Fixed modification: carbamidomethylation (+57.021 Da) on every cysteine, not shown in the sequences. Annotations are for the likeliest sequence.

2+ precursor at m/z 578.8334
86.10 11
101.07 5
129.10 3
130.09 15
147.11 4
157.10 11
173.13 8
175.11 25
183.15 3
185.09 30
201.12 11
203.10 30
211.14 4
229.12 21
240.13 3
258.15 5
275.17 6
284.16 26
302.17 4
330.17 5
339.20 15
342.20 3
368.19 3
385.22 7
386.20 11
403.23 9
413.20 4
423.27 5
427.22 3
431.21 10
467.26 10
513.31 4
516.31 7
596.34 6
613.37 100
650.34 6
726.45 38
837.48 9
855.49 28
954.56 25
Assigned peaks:
147.11  y1+
275.17  y2+
403.23  y3+
516.31  y4+
613.37  y5+
726.45  y6+
855.49  y7+
954.56  y8+
203.10  b2+
302.17  b3+
431.21  b4+
129.10  y1-H2O+
130.09  y1-NH3+
258.15  y2-NH3+
385.22  y3-H2O+
386.20  y3-NH3+
596.34  y5-NH3+
837.48  y7-H2O+
185.09  b2-H2O+
284.16  b3-H2O+
413.20  b4-H2O+
175.11  a2+
173.13  int(TV-CO)
183.15  int(LP-CO)
201.12  int(TV)
211.14  int(LP)
229.12  int(VE)
330.17  int(TVE)
339.20  int(PLQ)
342.20  int(VEL)
467.26  int(PLQQ)
86.10  immonium L/I
101.07  immonium Q
Proposed peptides:
#1 TTVELPLQQK [0.99]
Calculated monoisotopic mass: 1155.6499 Da
Mass error: +2.0 ppm
Intensity explained: 93%
Protein match: Aminotransferase class V domain-containing protein (SMACR_07302, A0A8S8ZNT8)
Species: Sordaria macrospora
Stretches of unproven order: none

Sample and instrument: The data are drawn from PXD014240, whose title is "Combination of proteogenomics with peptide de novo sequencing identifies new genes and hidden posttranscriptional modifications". Sample origin: Sordaria macrospora. Recorded for this sample: strain: R19027 (wild type); genotype: wild type; genome: PRJNA391581; material: mycelium; time: 7 days; medium: BMM liquid medium; method: trypsin digestion, pH 8. Proteins were proteolysed with trypsin.